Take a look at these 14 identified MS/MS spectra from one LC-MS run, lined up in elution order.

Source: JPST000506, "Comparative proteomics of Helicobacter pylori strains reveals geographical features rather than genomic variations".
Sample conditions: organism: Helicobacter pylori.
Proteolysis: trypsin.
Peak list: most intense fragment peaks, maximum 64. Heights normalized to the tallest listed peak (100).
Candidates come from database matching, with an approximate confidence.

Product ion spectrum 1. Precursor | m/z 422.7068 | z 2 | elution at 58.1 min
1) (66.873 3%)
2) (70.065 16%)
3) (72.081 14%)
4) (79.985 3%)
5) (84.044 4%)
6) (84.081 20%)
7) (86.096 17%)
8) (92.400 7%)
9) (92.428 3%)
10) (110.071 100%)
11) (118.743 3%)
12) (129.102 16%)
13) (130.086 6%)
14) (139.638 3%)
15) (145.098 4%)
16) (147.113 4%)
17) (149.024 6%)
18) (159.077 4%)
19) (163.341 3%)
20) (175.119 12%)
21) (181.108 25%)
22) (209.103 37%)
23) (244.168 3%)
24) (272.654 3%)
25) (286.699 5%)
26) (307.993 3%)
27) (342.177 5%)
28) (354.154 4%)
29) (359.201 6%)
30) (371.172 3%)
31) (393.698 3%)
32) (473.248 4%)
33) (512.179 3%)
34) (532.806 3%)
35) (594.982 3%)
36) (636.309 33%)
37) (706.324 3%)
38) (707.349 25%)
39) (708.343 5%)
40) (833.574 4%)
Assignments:
110.071 immonium H
209.103 b2
636.309 y5
181.108 a2
707.349 y6
70.065 immonium P
175.119 y1
359.201 y3
342.177 y3-NH3
354.154 b3-H2O
473.248 y4
Likeliest peptide: HAYNPSR
Estimated confidence: very strong, 98%
Chemical formula: C36H53N13O11; Precursor error: +0.4 ppm; Bonds covered: 5 of 6

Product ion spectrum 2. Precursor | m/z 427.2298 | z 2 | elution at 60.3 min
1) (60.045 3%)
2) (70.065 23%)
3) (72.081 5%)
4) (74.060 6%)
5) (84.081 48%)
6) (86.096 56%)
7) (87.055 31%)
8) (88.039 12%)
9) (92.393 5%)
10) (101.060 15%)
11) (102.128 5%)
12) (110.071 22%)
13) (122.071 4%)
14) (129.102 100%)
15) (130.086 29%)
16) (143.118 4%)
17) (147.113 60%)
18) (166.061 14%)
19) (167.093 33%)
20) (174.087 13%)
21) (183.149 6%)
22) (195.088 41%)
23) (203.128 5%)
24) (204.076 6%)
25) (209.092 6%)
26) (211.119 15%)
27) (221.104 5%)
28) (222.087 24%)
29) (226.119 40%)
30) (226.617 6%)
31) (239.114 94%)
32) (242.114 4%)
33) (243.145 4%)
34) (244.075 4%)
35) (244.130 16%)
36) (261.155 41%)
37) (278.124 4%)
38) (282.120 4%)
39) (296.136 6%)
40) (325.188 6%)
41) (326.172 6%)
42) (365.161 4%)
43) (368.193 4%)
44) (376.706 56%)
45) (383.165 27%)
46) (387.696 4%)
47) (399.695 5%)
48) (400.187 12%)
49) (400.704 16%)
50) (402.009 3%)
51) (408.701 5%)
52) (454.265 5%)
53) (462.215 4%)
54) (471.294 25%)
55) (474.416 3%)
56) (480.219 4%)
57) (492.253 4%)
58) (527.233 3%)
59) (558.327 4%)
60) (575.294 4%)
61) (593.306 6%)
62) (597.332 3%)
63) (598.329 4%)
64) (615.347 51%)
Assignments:
129.102 y1-H2O
239.114 b2
147.113 y1
86.096 immonium L/I
376.706 y7++
615.347 y6
84.081 immonium K-NH3
261.155 y2
195.088 internal HG
167.093 internal HG-CO
87.055 immonium N
130.086 y1-NH3
383.165 b4
471.294 y4
70.065 immonium P
110.071 immonium H
244.130 y2-NH3
211.119 a2
593.306 b6
296.136 b3
74.060 a1
325.188 internal PLN
221.104 b2-H2O
454.265 y4-NH3
242.114 internal GSP
575.294 b6-H2O
480.219 b5
368.193 y7-NH3++
282.120 internal HGS
243.145 y2-H2O
278.124 b3-H2O
558.327 y5
365.161 b4-H2O
462.215 b5-H2O
60.045 immonium S
597.332 y6-H2O
Likeliest peptide: THGSPLNK
Estimated confidence: very strong, 99%
Chemical formula: C36H60N12O12; Precursor error: -0.4 ppm; Bonds covered: 7 of 7

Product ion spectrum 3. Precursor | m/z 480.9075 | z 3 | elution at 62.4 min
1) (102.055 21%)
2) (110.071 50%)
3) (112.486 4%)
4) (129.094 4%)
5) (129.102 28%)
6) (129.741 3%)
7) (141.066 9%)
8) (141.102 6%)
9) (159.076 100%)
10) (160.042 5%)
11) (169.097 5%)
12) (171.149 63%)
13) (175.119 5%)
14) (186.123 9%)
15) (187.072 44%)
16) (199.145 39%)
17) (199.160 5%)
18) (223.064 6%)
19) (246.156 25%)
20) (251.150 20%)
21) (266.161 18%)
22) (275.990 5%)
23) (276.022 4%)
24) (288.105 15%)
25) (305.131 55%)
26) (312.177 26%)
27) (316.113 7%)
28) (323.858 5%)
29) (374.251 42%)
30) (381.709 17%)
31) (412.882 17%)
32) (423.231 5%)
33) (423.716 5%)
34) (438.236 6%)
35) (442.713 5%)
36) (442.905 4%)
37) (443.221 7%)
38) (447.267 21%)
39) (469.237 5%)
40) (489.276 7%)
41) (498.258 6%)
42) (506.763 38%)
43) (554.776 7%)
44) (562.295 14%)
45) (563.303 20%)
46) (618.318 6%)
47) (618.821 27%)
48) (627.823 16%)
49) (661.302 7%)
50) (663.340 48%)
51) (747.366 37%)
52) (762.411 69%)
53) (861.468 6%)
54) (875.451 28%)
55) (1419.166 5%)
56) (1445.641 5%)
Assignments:
159.076 a2
110.071 immonium H
663.340 y11++
187.072 b2
374.251 y3
506.763 y8++
747.366 y6
875.451 y7
129.102 y1-H2O
618.821 y10-H2O++
102.055 immonium E
251.150 internal LH
563.303 y9++
266.161 internal HK
627.823 y10++
316.113 b3
489.276 y4
618.318 y5
438.236 y7++
Likeliest peptide: DAELHKEEDARK
Estimated confidence: very strong, 99%
Chemical formula: C59H97N19O23; Precursor error: +0.1 ppm; Bonds covered: 9 of 11

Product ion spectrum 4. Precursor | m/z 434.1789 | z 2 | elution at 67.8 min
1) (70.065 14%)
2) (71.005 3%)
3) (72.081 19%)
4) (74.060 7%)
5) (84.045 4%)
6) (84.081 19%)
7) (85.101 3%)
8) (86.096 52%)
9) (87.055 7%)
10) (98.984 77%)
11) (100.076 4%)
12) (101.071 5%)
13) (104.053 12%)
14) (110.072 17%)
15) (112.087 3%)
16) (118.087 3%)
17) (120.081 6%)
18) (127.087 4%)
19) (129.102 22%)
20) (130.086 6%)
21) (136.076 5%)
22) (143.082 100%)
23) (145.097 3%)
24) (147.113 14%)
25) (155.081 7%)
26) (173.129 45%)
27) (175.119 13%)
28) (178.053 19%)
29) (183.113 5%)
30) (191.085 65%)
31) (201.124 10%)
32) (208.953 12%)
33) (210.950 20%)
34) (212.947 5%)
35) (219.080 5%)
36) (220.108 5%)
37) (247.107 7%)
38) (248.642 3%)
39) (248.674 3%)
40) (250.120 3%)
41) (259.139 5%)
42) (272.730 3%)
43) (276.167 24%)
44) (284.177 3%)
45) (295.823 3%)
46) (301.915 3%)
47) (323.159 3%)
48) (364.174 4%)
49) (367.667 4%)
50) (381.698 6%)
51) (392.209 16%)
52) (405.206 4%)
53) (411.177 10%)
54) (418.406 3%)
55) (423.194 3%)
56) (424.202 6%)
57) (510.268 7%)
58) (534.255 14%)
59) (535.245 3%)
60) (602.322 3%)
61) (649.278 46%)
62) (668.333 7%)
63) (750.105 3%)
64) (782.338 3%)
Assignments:
191.085 a2
649.278 y5
276.167 y2
534.255 y4
175.119 y1
104.053 immonium M
74.060 immonium T
259.139 y2-NH3
219.080 b2
84.045 immonium E-H2O
405.206 y3
112.087 immonium R-NH3
Likeliest peptide: SMDEETR
Estimated confidence: very strong, 98%
Chemical formula: C32H54N10O16S; Precursor error: -0.9 ppm; Bonds covered: 5 of 6

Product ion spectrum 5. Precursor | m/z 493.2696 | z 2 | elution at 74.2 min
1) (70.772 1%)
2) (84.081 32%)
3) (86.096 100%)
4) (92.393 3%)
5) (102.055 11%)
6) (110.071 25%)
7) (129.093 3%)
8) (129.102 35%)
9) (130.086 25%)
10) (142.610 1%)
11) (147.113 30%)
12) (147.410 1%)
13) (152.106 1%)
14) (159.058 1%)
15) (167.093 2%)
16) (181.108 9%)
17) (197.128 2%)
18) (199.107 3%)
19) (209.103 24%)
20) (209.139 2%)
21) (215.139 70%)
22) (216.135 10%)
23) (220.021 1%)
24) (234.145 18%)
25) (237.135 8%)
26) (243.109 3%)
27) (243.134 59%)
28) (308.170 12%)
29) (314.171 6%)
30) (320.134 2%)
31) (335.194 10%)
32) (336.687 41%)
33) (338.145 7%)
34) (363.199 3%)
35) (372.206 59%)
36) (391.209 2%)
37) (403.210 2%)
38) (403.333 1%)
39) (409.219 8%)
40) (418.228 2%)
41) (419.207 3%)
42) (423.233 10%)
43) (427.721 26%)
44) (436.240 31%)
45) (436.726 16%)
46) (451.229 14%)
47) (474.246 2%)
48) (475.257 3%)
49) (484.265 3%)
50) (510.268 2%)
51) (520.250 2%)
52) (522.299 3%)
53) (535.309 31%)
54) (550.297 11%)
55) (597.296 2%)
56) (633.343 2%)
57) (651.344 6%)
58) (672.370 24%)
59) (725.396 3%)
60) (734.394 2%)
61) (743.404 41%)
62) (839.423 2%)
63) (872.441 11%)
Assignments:
86.096 immonium L/I
215.139 a2
372.206 y7++
243.134 b2
336.687 y6++
743.404 y7
129.102 y1-H2O
84.081 immonium K-NH3
436.240 y4
535.309 y5
147.113 y1
427.721 y8-H2O++
110.071 immonium H
130.086 y1-NH3
209.103 internal AH
672.370 y6
234.145 y2
436.726 y8++
451.229 b4
308.170 internal AHV
872.441 y8
550.297 b5
102.055 immonium E
423.233 a4
216.135 y2-H2O
335.194 y3
181.108 internal AH-CO
409.219 internal AHVT
237.135 internal HV
338.145 internal EAH
314.171 b3
651.344 b6
363.199 y7-H2O++
484.265 p-H2O++
725.396 y7-H2O
522.299 a5
320.134 internal EAH-H2O
839.423 b8
418.228 y4-H2O
209.139 internal HV-CO
Likeliest peptide: LEAHVTTSK
Estimated confidence: very strong, 99%
Chemical formula: C42H72N12O15; Precursor error: +0.6 ppm; Bonds covered: 8 of 8

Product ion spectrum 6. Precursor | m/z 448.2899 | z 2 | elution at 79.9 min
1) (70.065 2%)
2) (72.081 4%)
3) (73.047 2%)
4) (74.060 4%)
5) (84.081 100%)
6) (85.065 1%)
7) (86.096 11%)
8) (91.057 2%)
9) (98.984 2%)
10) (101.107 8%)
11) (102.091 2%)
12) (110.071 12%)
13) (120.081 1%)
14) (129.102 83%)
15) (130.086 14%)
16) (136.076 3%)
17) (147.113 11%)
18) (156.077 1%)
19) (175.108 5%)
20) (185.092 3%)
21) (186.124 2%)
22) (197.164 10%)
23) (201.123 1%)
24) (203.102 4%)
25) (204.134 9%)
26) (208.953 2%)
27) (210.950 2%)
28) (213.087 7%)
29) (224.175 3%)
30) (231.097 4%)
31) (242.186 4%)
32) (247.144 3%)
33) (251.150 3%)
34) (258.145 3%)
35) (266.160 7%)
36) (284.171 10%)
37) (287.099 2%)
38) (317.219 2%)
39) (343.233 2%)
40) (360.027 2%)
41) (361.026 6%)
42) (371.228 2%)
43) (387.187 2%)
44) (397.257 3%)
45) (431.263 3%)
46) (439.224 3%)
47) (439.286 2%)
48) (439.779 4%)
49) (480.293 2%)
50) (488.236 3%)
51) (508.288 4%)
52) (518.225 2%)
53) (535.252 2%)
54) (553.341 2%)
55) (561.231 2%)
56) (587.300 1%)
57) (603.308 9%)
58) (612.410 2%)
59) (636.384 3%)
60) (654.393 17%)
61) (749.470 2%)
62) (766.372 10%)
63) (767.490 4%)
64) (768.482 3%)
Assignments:
84.081 immonium K-NH3
129.102 y1-H2O
654.393 y6
130.086 y1-NH3
110.071 immonium H
147.113 y1
86.096 immonium L/I
284.171 y2
101.107 a1
266.160 y2-H2O
767.490 y7
439.779 p-NH3++
72.081 immonium V
242.186 b2
74.060 immonium T
397.257 y3
258.145 internal TGV
636.384 y6-H2O
224.175 b2-H2O
749.470 b7
553.341 y5
612.410 b6
439.286 p-H2O++
371.228 internal ITGV
343.233 b3
Likeliest peptide: KITGVLHK
Estimated confidence: very strong, 99%
Chemical formula: C41H74N12O10; Precursor error: +0.2 ppm; Bonds covered: 6 of 7

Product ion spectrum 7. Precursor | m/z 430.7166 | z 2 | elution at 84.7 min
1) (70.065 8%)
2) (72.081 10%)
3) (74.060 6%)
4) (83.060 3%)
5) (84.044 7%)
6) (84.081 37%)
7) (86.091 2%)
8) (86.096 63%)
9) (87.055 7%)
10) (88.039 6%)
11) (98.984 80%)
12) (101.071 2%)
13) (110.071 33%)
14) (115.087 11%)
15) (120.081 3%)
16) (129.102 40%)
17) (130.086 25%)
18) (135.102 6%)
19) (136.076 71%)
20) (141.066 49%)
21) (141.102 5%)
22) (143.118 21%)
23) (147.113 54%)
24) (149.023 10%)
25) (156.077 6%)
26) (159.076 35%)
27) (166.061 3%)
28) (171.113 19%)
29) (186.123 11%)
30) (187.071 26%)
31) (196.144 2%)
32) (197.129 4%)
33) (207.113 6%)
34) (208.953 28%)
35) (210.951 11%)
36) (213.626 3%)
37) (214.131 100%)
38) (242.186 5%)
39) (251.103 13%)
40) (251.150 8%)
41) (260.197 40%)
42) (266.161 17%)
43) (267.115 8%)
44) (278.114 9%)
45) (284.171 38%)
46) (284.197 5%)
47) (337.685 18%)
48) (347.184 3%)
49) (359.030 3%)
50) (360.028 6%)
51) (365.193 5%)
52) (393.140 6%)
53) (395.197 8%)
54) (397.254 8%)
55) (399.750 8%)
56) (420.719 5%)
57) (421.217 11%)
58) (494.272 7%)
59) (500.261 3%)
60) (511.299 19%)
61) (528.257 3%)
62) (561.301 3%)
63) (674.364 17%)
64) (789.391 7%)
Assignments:
136.076 immonium Y
86.096 immonium L/I
147.113 y1
129.102 y1-H2O
284.171 y2
84.081 immonium K-NH3
159.076 a2
110.071 immonium H
187.071 b2
130.086 y1-NH3
511.299 y4
337.685 y5++
266.161 y2-H2O
674.364 y5
397.254 y3
395.197 y6++
789.391 y6
494.272 y4-NH3
87.055 immonium N
88.039 immonium D
393.140 internal DYN
365.193 internal NIH
528.257 internal YNIH
Likeliest peptide: ADYNIHK
Estimated confidence: very strong, 99%
Chemical formula: C38H57N11O12; Precursor error: -0.2 ppm; Bonds covered: 6 of 6

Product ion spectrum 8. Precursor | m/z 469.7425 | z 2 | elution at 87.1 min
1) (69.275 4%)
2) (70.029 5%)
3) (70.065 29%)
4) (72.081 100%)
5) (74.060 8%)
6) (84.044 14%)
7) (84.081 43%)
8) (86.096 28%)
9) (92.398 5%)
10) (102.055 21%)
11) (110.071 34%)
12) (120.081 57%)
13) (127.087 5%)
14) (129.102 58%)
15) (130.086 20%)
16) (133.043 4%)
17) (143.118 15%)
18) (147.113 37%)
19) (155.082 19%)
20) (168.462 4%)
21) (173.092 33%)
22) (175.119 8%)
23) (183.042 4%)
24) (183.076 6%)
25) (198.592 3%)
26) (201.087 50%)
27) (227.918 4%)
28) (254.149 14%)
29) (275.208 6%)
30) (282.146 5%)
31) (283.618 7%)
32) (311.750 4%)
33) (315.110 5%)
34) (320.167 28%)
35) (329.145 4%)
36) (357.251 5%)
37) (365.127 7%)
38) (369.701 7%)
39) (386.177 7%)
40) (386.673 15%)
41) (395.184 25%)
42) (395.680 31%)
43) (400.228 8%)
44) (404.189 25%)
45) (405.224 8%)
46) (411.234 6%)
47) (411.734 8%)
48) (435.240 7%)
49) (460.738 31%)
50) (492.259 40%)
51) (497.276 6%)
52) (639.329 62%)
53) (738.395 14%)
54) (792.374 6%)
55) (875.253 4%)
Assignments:
72.081 immonium V
639.329 y5
129.102 y1-H2O
120.081 immonium F
201.087 b2
84.081 immonium K-NH3
492.259 y4
147.113 y1
173.092 a2
460.738 p-H2O++
320.167 y5++
102.055 a1
130.086 y1-NH3
84.044 immonium E-H2O
738.395 y6
405.224 y7++
369.701 y6++
365.127 internal FGC[Carbamidomethyl]
435.240 y3
183.076 b2-H2O
275.208 y2
792.374 b7
282.146 b3-H2O
133.043 immonium C(cam)
Likeliest peptide: EAVFGC[Carbamidomethyl]KK
Estimated confidence: very strong, 99%
Chemical formula: C41H67N11O12S; Precursor error: +1.4 ppm; Bonds covered: 7 of 7

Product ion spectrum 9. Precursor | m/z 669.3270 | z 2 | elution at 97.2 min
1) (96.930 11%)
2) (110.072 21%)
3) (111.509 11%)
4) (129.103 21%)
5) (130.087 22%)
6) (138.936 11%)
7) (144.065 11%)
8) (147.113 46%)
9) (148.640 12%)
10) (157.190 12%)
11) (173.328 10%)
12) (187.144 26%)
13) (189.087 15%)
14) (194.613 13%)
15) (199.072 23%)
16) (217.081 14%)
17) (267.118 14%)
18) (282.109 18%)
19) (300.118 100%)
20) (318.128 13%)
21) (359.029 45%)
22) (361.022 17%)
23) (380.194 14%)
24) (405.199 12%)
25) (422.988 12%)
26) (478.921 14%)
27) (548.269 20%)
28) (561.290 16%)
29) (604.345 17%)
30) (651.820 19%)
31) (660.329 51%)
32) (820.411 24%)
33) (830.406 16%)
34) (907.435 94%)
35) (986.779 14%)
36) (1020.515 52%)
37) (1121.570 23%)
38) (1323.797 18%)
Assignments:
300.118 b3-H2O
907.435 y8
1020.515 y9
660.329 p-H2O++
147.113 y1
820.411 y7
199.072 b2-H2O
1121.570 y10
130.087 y1-NH3
129.103 y1-H2O
561.290 y10++
189.087 a2
217.081 b2
318.128 b3
405.199 y3
Likeliest peptide: DTTLSSEAKEEK
Estimated confidence: very strong, 99%
Chemical formula: C54H92N14O25; Precursor error: +2.7 ppm; Bonds covered: 6 of 11

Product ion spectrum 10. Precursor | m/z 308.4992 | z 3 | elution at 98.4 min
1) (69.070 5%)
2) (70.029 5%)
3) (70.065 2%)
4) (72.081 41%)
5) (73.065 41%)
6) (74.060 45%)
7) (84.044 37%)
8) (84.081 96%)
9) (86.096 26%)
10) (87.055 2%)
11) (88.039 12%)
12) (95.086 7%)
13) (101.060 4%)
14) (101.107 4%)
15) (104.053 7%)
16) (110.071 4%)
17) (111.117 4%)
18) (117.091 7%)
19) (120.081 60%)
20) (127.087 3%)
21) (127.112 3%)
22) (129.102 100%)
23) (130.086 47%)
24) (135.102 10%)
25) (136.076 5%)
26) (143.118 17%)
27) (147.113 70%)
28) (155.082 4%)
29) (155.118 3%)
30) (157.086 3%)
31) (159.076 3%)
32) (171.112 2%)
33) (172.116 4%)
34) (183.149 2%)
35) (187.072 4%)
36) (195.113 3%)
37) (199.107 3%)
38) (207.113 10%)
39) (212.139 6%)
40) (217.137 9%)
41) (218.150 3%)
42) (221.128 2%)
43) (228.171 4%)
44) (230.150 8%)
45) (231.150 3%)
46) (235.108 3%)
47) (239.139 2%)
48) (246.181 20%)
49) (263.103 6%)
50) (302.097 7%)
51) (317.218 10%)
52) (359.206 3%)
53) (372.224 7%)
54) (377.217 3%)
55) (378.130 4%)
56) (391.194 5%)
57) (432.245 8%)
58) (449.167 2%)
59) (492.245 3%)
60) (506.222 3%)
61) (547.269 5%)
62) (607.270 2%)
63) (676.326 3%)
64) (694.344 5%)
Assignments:
129.102 y1-H2O
84.081 immonium K-NH3
147.113 y1
120.081 immonium F
130.086 y1-NH3
74.060 y1++
72.081 immonium V
246.181 y2
143.118 internal AV-CO
88.039 immonium D
317.218 y3
230.150 b2
432.245 y4
302.097 internal DDA
212.139 b2-H2O
263.103 internal FD
694.344 y6
547.269 y5
378.130 internal FDD
101.107 immonium K
187.072 internal DA
228.171 y2-H2O
377.217 b3
492.245 b4
235.108 internal FD-CO
159.076 internal DA-CO
506.222 internal KFDD
359.206 b3-H2O
676.326 y6-H2O
607.270 b5
171.112 internal AV
449.167 internal FDDA
Likeliest peptide: TKFDDAVK
Estimated confidence: very strong, 99%
Chemical formula: C41H66N10O14; Precursor error: -0.2 ppm; Bonds covered: 6 of 7

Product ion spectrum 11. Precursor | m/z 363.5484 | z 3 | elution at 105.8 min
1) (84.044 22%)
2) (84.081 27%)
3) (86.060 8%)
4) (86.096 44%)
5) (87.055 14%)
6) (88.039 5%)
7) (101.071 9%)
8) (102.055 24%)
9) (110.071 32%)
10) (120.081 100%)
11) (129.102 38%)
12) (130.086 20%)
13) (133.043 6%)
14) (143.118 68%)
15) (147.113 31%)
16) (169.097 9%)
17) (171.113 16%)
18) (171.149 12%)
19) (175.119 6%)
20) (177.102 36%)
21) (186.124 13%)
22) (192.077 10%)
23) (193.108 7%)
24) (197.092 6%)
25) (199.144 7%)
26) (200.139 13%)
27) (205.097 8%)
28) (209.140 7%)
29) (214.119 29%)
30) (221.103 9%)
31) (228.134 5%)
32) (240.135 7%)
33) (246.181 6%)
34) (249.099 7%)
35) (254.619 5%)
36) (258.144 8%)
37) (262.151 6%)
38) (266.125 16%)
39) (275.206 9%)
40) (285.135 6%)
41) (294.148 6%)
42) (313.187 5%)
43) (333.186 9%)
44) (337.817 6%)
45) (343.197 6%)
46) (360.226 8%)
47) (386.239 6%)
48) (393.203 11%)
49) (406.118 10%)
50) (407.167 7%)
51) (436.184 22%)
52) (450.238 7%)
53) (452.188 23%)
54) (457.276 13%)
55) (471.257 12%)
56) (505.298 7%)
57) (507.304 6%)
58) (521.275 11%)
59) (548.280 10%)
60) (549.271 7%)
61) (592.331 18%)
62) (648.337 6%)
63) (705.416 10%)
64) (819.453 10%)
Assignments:
143.118 a2
86.096 immonium L/I
129.102 y1-H2O
147.113 y1
84.081 immonium K-NH3
102.055 immonium E
84.044 immonium E-H2O
130.086 y1-NH3
592.331 y5
171.113 b2
87.055 immonium N
705.416 y6
819.453 y7
275.206 y2
505.298 y4
386.239 y3-H2O
313.187 internal VVN
Likeliest peptide: AVVNISTEKK
Estimated confidence: very strong, 99%
Chemical formula: C47H85N13O16; Precursor error: -0.3 ppm; Bonds covered: 7 of 9

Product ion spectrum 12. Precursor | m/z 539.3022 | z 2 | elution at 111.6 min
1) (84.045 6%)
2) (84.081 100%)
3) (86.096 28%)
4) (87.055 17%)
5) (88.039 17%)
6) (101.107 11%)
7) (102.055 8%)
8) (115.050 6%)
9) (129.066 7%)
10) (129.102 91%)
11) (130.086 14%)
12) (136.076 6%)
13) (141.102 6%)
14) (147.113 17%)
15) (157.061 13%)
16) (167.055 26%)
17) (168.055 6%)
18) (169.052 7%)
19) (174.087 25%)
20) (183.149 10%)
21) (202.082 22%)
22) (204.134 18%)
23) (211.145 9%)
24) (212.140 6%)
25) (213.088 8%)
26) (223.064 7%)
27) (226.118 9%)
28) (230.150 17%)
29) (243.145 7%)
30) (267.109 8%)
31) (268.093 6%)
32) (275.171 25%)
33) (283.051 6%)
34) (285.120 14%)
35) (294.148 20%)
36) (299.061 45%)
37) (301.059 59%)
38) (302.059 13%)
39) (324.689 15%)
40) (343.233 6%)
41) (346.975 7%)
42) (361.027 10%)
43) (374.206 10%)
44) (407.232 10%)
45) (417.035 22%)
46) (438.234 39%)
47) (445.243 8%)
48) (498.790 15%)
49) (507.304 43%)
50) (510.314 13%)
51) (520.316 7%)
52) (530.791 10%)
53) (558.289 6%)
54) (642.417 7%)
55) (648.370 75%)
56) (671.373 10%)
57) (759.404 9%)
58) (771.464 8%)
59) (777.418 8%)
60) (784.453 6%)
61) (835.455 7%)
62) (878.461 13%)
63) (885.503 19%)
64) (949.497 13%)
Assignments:
84.081 immonium K-NH3
129.102 y1-H2O
507.304 p-CH4SO++
86.096 immonium L/I
294.148 y2
885.503 y8-CH4SO
147.113 y1
230.150 y2-CH4SO
87.055 immonium N
130.086 y1-NH3
949.497 y8
101.107 a1
530.791 p-NH3++
407.232 y3
671.373 b6
226.118 b2-NH3
771.464 y7-CH4SO
102.055 immonium E
642.417 y6-CH4SO
520.316 y4
835.455 y7
243.145 b2
784.453 b7
343.233 y3-CH4SO
558.289 b5
84.045 immonium E-H2O
Likeliest peptide: KNESVLLM[Oxidation]K
Estimated confidence: very strong, 99%
Chemical formula: C46H84N12O15S; Precursor error: -0.1 ppm; Bonds covered: 6 of 8

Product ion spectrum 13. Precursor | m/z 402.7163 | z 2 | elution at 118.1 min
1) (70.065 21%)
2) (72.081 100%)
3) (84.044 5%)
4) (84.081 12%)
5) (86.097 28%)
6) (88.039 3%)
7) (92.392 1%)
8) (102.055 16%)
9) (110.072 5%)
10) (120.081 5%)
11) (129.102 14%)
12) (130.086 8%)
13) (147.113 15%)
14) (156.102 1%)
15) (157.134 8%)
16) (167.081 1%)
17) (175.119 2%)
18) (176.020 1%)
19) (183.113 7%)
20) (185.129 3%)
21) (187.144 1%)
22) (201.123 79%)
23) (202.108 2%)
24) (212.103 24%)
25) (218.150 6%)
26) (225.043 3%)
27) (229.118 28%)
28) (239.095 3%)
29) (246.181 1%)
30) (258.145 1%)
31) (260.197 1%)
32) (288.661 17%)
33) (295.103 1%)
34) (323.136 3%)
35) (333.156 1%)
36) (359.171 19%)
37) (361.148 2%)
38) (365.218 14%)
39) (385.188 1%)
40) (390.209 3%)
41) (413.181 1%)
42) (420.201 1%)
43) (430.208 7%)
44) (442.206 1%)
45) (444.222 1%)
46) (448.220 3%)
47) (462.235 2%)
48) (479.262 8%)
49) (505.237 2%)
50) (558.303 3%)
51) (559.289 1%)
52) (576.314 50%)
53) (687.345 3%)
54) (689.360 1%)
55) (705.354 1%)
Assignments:
72.081 immonium V
201.123 a2
576.314 y5
229.118 b2
212.103 internal PN
70.065 immonium P
359.171 internal PNF
288.661 y5++
102.055 immonium E
147.113 y1
365.218 y3
129.102 y1-H2O
84.081 immonium K-NH3
479.262 y4
130.086 y1-NH3
430.208 internal PNFA
218.150 y2
120.081 immonium F
84.044 immonium E-H2O
687.345 y6-H2O
462.235 y4-NH3
333.156 internal NFA
559.289 y5-NH3
705.354 y6
Likeliest peptide: VEPNFAK
Estimated confidence: very strong, 99%
Chemical formula: C37H57N9O11; Precursor error: +0.4 ppm; Bonds covered: 6 of 6

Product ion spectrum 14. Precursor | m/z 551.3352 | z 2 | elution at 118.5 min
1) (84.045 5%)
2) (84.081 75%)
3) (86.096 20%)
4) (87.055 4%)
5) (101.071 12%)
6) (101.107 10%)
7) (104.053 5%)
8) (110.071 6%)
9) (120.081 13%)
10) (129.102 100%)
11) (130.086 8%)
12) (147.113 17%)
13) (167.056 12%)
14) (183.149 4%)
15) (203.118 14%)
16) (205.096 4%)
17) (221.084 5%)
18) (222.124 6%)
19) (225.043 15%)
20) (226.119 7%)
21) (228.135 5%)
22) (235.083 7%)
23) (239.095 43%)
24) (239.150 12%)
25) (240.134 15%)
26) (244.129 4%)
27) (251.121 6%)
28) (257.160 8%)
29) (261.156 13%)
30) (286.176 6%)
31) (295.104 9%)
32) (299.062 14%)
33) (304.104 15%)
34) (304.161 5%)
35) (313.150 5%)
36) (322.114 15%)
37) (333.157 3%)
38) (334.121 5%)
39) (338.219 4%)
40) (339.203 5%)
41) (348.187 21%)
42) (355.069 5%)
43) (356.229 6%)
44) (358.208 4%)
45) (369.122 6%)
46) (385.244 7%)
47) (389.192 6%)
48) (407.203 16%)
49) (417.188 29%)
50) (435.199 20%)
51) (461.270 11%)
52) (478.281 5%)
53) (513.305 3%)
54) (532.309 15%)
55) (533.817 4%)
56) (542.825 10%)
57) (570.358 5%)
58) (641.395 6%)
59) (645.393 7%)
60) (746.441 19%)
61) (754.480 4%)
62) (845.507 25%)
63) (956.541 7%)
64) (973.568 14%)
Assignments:
129.102 y1-H2O
84.081 immonium K-NH3
845.507 y8
348.187 y3
86.096 immonium L/I
746.441 y7
147.113 y1
240.134 b2-NH3
532.309 y5
973.568 y9
261.156 y2
101.071 immonium Q
239.150 b2-H2O
461.270 y4
101.107 a1
542.825 p-NH3++
130.086 y1-NH3
257.160 b2
956.541 y9-NH3
645.393 y6
385.244 internal VTIA
641.395 b6
356.229 b3
286.176 internal TIA
339.203 b3-NH3
478.281 b9++
84.045 immonium Q-NH3
570.358 b5
338.219 b3-H2O
87.055 immonium N
244.129 y2-NH3
754.480 b7
Likeliest peptide: KQVTIAISNK
Estimated confidence: very strong, 99%
Chemical formula: C48H88N14O15; Precursor error: +0.4 ppm; Bonds covered: 9 of 9